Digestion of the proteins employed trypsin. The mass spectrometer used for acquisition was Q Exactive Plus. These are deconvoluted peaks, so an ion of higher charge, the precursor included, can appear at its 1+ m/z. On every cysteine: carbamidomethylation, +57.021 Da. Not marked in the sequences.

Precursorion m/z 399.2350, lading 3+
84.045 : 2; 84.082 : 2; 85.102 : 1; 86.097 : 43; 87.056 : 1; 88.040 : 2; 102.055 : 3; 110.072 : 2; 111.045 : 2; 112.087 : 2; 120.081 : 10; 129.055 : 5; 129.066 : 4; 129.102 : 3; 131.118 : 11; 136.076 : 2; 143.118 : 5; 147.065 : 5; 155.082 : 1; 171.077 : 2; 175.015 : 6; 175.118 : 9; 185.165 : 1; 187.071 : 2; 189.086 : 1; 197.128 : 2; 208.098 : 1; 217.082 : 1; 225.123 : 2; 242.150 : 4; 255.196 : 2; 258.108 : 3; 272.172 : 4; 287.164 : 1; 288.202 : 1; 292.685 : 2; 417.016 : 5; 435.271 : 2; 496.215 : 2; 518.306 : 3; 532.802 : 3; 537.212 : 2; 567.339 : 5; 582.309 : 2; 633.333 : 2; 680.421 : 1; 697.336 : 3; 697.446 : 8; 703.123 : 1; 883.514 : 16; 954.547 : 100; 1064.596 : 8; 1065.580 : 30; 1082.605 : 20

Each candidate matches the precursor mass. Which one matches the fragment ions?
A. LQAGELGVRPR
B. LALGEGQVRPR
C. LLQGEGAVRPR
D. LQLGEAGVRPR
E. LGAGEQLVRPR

LQAGELGVRPR, candidate A. Matched b and y fragment ions: 8 for A, 3 for B, 3 for C, 6 for D and 5 for E.

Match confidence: 99%
Peak assignments: y1 175.12; y2 272.17; y5++ 292.69; y6 697.45; y8 883.51; y9 954.55; y10 1082.61; b2 242.15; y5-NH3 567.34; y6-NH3 680.42; y10-H2O 1064.60; y10-NH3 1065.58; y10-H2O++ 532.80; b2-NH3 225.12; internal AG 129.07; internal GE 187.07; internal AGE 258.11; imm E-H2O 84.05; imm L/I 86.10; imm E 102.06; imm R-NH3 112.09